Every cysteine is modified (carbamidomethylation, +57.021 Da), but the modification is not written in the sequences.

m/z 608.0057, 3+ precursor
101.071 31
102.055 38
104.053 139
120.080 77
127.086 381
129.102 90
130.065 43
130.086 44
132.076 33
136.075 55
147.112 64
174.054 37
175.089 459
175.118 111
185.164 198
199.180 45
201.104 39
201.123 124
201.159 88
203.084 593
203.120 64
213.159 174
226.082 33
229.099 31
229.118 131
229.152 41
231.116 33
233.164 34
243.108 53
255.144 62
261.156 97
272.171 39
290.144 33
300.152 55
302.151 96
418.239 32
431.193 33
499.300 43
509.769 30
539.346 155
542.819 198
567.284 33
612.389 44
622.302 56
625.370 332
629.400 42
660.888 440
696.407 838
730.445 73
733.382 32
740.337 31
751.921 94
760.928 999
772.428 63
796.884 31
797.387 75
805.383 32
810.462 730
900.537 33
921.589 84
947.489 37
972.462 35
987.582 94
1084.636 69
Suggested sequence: AMVEAAGDRPVIILNPR, secure
Modifications: none
Share of listed intensity explained: 72%
Precursor neutral mass: 1820.995 Da
Order taken from the database: A1-M2, G7-D8, P10-I13, L14-N15
Marked peaks: 760.928 y14 2+, 696.407 y13 2+, 810.462 y15 2+, 203.084 b2, 175.089 a2, 660.888 y12 2+, 625.370 y11 2+, 185.164 internal VI-CO, 213.159 internal VI, 539.346 y9 2+, 104.053 immonium M, 229.118 internal VE, 201.123 internal VE-CO, 175.118 y1, 302.151 b3, 751.921 y14-H2O 2+, 921.589 y8, 203.120 internal MV-CO, 255.144 y2-NH3, 300.152 internal VEA, 499.300 y4, 272.171 y2, 102.055 immonium E, 231.116 internal MV, 431.193 b4

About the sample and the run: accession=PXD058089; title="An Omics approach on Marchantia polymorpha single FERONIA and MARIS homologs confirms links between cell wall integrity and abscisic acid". The specimen is from Marchantia polymorpha. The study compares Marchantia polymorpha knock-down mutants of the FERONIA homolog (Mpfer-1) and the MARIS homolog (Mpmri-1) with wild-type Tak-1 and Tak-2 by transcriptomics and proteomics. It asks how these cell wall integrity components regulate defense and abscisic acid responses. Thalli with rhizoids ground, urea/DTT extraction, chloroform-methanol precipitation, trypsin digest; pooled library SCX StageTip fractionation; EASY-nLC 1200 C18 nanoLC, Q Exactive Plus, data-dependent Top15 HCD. Sample conditions: run type: fraction series; material: thallus with rhizoids; pooled conditions: Tak-1, Tak-2, Mpfer-1, Mpmri-1; extract: strong cation exchange fractionation; fraction: SCX fraction 8. Proteins were cut into peptides with trypsin. Fragment spectra were generated by HCD and measured on Q Exactive Plus.